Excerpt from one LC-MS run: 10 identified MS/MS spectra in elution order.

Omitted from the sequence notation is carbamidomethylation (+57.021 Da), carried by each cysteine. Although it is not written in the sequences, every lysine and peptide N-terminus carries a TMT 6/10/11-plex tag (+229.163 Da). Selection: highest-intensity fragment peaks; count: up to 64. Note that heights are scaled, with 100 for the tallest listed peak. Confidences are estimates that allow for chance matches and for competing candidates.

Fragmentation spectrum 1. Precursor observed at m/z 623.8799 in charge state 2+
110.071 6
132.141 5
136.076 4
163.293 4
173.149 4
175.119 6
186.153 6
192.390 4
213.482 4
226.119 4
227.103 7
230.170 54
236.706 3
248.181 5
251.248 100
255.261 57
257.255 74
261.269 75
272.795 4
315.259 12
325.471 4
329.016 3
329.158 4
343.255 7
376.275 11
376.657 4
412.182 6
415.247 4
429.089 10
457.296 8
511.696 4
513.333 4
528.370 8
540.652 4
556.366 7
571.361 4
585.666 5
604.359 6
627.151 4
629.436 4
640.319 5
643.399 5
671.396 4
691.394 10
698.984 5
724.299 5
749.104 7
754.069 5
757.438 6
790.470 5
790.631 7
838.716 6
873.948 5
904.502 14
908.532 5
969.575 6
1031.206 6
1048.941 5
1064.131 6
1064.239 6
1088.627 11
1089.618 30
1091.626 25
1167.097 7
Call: LNVSNNK (prob. 85%)
Modified residues: only the fixed ones
Theoretical neutral mass: 1245.7447 Da
Observed mass: 1245.745 Da
Order taken from the database: none
Assigned peaks: 230.170 intact tag, 315.259 a1, 343.255 b1, 376.275 y1, 457.296 b2, 528.370 a3, 556.366 b3, 604.359 y3, 643.399 b4, 691.394 y4, 757.438 b5, 790.470 y5, 904.502 y6

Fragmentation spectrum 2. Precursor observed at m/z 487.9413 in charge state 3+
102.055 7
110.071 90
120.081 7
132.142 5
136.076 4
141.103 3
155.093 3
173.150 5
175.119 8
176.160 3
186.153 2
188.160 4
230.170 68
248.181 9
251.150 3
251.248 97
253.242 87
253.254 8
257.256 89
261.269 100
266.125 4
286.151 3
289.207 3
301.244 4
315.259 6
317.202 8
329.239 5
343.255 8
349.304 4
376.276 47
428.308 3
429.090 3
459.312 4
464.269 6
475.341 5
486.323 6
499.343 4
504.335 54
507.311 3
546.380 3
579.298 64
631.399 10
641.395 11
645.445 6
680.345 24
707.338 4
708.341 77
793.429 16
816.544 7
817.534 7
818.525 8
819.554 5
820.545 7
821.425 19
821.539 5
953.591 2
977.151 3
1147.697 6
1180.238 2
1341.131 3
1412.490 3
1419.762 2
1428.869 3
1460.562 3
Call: SFDELHQK (prob. 99%)
Modified residues: only the fixed ones
Theoretical neutral mass: 1460.8029 Da
Observed mass: 1460.802 Da
Order taken from the database: none
Assigned peaks: 102.055 E immonium, 110.071 H immonium, 120.081 F immonium, 230.170 intact tag, 289.207 a1, 317.202 b1, 376.276 y1, 464.269 b2, 486.323 y2-H2O, 504.335 y2, 579.298 b3, 641.395 y3, 680.345 a4, 708.341 b4, 793.429 a5, 821.425 b5

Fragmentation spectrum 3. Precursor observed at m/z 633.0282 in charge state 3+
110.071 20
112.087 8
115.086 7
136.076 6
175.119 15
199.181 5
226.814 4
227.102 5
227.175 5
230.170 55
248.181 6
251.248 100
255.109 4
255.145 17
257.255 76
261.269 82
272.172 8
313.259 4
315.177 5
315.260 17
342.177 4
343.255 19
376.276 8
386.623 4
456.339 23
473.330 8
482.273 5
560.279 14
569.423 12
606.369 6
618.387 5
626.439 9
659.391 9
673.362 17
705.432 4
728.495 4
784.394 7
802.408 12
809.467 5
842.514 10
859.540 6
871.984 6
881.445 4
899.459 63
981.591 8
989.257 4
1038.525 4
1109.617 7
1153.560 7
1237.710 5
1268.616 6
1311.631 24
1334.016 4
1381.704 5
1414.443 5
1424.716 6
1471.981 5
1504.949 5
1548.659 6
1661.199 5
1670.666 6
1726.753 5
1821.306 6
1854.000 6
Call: ILLGTDRPELSNSPR (prob. 99%)
Modified residues: only the fixed ones
Theoretical neutral mass: 1896.0632 Da
Observed mass: 1896.063 Da
Order taken from the database: T5-D6, S11-S13
Assigned peaks: 112.087 R-NH3 immonium, 175.119 y1, 230.170 intact tag, 255.145 y2-NH3, 272.172 y2, 315.260 a1, 342.177 y3-NH3, 343.255 b1, 456.339 b2, 560.279 y5, 569.423 b3, 626.439 b4, 673.362 y6, 784.394 y7-H2O, 802.408 y7, 842.514 b6, 881.445 y8-H2O, 899.459 y8, 981.591 b7-NH3, 1038.525 y9-NH3, 1153.560 y10-NH3, 1311.631 y12-NH3, 1424.716 y13-NH3

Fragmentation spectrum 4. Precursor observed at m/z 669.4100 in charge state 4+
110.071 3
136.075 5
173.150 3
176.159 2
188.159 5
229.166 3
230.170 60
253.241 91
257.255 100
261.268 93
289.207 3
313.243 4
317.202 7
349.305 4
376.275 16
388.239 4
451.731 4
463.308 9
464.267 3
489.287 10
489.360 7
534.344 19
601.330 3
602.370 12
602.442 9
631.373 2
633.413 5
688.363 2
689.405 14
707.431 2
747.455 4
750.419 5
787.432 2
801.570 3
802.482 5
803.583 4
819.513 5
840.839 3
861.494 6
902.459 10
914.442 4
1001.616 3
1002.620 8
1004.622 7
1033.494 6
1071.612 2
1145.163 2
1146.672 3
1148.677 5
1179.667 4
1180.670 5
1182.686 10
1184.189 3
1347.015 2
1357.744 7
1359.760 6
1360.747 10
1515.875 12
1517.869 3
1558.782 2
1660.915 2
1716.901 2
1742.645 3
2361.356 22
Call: SATISLKPDDNDKILK (prob. 90%)
Modified residues: only the fixed ones
Theoretical neutral mass: 2673.6088 Da
Observed mass: 2673.611 Da
Order taken from the database: P8-K13
Assigned peaks: 230.170 intact tag, 289.207 a1, 317.202 b1, 376.275 y1, 388.239 b2, 489.287 b3, 489.360 y2, 602.370 b4, 602.442 y3, 689.405 b5, 802.482 b6, 1515.875 y9

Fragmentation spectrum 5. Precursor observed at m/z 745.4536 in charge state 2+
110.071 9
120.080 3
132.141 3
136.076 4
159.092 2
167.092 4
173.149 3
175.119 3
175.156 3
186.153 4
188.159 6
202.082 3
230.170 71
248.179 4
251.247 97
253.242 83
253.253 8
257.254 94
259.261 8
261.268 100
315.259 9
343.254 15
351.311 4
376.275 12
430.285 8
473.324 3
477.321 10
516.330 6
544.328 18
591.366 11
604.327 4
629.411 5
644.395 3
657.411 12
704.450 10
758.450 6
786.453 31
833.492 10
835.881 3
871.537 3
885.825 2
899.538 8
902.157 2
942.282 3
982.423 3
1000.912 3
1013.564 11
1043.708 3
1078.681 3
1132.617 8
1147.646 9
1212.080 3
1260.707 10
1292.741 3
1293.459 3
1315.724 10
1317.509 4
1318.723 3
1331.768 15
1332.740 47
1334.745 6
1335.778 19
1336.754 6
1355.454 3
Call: LSNLELNTK (prob. 99%)
Modified residues: only the fixed ones
Theoretical neutral mass: 1488.8917 Da
Observed mass: 1488.893 Da
Order taken from the database: none
Assigned peaks: 230.170 intact tag, 315.259 a1, 343.254 b1, 376.275 y1, 430.285 b2, 477.321 y2, 516.330 a3, 544.328 b3, 591.366 y3, 657.411 b4, 704.450 y4, 786.453 b5, 833.492 y5, 871.537 a6, 899.538 b6, 1147.646 y8

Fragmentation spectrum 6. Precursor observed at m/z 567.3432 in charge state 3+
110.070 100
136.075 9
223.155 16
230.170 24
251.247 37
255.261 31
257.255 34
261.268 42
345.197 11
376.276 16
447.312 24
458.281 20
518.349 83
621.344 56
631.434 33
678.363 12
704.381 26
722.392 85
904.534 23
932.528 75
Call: DLYTPLHIAAK (prob. 99%)
Modified residues: only the fixed ones
Theoretical neutral mass: 1699.0074 Da
Observed mass: 1699.008 Da
Order taken from the database: P5-L6
Assigned peaks: 110.070 H immonium, 136.075 Y immonium, 230.170 intact tag, 345.197 b1, 376.276 y1, 447.312 y2, 458.281 b2, 518.349 y3, 621.344 b3, 631.434 y4, 704.381 b4-H2O, 722.392 b4, 904.534 a6, 932.528 b6

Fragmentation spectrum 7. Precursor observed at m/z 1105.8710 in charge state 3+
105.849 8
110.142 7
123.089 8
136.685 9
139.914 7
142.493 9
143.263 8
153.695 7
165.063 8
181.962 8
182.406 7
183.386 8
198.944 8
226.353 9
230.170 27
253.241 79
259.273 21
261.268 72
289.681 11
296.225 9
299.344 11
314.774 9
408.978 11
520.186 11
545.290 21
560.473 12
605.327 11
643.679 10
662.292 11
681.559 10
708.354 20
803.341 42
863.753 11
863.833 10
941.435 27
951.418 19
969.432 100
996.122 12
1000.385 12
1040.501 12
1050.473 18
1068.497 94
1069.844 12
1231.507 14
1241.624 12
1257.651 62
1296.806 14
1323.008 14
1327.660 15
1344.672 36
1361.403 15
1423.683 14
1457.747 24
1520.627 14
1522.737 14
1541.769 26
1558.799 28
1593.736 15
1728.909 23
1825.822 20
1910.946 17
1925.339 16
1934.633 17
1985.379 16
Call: WEYCTVPFCDGITISPKPEQNCR (prob. 90%)
Modified residues: only the fixed ones
Theoretical neutral mass: 3314.5928 Da
Observed mass: 3314.591 Da
Order taken from the database: W1-E2, C4-T5, P7-D10, G11-I12, P16-K17, P18-R23
Assigned peaks: 230.170 intact tag, 520.186 internal-PFCD, 545.290 b2, 708.354 b3, 803.341 y6, 941.435 a5, 951.418 b5-H2O, 969.432 b5, 1040.501 a6, 1050.473 b6-H2O, 1068.497 b6, 1257.651 y8, 1327.660 y9-NH3, 1344.672 y9, 1457.747 y10, 1541.769 y11-NH3, 1558.799 y11, 1728.909 y13

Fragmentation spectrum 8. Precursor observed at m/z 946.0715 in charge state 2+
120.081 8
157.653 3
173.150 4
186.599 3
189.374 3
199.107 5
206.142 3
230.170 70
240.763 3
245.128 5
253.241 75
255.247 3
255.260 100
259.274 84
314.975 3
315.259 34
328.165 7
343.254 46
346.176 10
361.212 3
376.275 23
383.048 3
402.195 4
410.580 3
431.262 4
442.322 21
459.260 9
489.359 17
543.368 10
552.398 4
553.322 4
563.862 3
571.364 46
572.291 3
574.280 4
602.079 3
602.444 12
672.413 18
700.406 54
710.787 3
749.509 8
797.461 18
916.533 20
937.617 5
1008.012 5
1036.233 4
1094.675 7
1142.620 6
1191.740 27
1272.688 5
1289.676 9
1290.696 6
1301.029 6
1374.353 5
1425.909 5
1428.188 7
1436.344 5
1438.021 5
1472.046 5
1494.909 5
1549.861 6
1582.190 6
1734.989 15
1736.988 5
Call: IVEEPFPTFLIK (prob. 99%)
Modified residues: only the fixed ones
Theoretical neutral mass: 1890.1272 Da
Observed mass: 1890.128 Da
Order taken from the database: F6-T8
Assigned peaks: 120.081 F immonium, 230.170 intact tag, 315.259 a1, 328.165 internal-FPT-H2O, 343.254 b1, 346.176 internal-FPT, 376.275 y1, 442.322 b2, 459.260 internal-PTFL, 489.359 y2, 543.368 a3, 571.364 b3, 602.444 y3, 672.413 a4, 700.406 b4, 749.509 y4, 797.461 b5, 1094.675 y7, 1142.620 b8, 1191.740 y8

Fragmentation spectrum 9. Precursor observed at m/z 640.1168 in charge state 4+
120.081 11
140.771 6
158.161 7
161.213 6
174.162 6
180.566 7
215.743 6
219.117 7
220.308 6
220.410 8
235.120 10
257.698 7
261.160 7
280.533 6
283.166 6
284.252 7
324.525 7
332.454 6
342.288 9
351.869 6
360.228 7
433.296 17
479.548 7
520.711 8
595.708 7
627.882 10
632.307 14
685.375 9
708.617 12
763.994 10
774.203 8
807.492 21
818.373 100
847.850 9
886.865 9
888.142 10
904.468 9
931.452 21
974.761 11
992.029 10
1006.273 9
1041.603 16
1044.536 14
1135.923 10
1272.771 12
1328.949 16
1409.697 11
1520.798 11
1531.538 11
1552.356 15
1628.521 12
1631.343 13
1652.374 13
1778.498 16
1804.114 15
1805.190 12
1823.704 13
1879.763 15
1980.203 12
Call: ASEDADILIFVLPHQFVGK (prob. 90%)
Modified residues: only the fixed ones
Theoretical neutral mass: 2556.4358 Da
Observed mass: 2556.438 Da
Order taken from the database: A1-D4, A5-D6, I9-L12, P13-H14, Q15-V17, G18-K19
Assigned peaks: 120.081 F immonium, 360.228 internal-IFV, 433.296 y2, 632.307 b4, 807.492 y5, 818.373 b6, 931.452 b7, 1041.603 y7, 1044.536 b8

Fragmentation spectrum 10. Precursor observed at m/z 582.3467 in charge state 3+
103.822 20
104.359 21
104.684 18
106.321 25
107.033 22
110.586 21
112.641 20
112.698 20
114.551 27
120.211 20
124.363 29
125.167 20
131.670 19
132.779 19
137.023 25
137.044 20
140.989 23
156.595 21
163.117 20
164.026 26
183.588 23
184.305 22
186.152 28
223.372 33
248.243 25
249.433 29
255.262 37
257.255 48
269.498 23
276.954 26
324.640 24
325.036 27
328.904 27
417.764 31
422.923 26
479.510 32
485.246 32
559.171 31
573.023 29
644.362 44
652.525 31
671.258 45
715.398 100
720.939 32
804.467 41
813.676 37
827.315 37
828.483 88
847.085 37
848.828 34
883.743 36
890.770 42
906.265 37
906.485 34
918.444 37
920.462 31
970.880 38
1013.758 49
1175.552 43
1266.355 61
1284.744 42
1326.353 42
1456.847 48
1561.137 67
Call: LWDALIEGLEK (prob. 90%)
Modified residues: only the fixed ones
Theoretical neutral mass: 1744.0177 Da
Observed mass: 1744.018 Da
Order taken from the database: L1-D3, E7-K11
Assigned peaks: 644.362 b3, 715.398 b4, 804.467 y5, 828.483 b5

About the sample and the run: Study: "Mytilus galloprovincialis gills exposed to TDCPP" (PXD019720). The biological material was derived from Mytilus galloprovincialis. The protease used was trypsin. The instrument used was LTQ Orbitrap Elite.